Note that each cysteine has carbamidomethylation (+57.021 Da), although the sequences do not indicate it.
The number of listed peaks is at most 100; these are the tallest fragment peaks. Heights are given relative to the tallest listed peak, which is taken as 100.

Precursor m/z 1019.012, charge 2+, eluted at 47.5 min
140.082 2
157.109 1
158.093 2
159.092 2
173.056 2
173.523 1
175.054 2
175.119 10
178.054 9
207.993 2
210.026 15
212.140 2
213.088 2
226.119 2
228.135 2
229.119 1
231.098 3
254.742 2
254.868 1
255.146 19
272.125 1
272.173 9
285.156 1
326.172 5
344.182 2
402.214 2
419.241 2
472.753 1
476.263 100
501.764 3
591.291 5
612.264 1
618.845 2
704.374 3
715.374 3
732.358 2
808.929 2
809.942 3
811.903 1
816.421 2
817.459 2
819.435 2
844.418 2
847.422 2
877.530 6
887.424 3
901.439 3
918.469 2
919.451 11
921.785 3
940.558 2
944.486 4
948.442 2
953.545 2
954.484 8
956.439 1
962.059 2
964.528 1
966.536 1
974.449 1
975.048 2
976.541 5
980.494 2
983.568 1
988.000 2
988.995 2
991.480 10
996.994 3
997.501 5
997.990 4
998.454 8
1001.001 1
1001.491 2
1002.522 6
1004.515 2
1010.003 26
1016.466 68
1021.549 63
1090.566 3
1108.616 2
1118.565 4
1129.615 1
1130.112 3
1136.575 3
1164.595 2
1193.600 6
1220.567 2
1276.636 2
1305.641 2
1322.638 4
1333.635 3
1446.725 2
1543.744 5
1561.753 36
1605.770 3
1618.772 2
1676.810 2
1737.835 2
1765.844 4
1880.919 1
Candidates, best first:
#1 ETLAGSREGN[+0.9840]GFILDGFPR	almost certain
PTMs: deamidation on N10 | Chemical formula: C89H137N25O30 | Calculated mass: 2035.9963 Da | Matched intensity: 73% | From protein: Adenylate kinase (adk, A0A0S4KQT4) | Protein positions: 70-88 | Protein's organism: Candidatus Nitrospira | Observed mass: 2036.009 Da | Residues whose order the peaks leave open: G5-R7
Marked peaks: 157.109 [y1-H2O], 158.093 [y1-NH3], 173.056 [int. GN[+0.9840]], 175.119 [y1], 213.088 [b2-H2O], 229.119 [int. LD], 231.098 [b2], 255.146 [y2-NH3], 272.173 [y2], 326.172 [b3-H2O], 344.182 [b3], 402.214 [y3-NH3], 419.241 [y3], 476.263 [y4], 591.291 [y5], 704.374 [y6], 715.374 [b7], 811.903 [y15^2+], 816.421 [a8], 817.459 [y7], 844.418 [b8], 847.422 [y16^2+], 901.439 [b9], 954.484 [y18^2+], 964.528 [y8], 998.454 [b10-H2O], 1004.515 [y9-NH3], 1010.003 [precursor-H2O^2+], 1016.466 [b10], 1021.549 [y9], 1118.565 [y10-H2O], 1136.575 [y10], 1193.600 [y11], 1220.567 [b12], 1305.641 [a13], 1322.638 [y12], 1333.635 [b13], 1446.725 [b14], 1543.744 [b15-H2O], 1561.753 [b15], 1605.770 [y15-NH3], 1618.772 [b16], 1676.810 [y16-NH3], 1765.844 [b17]

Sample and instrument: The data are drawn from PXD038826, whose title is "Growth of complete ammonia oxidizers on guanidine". Sample: Candidatus Nitrospira inopinata. Digestion of the proteins employed trypsin. The fragmentation method was HCD, and the measurements were made on Q Exactive HF.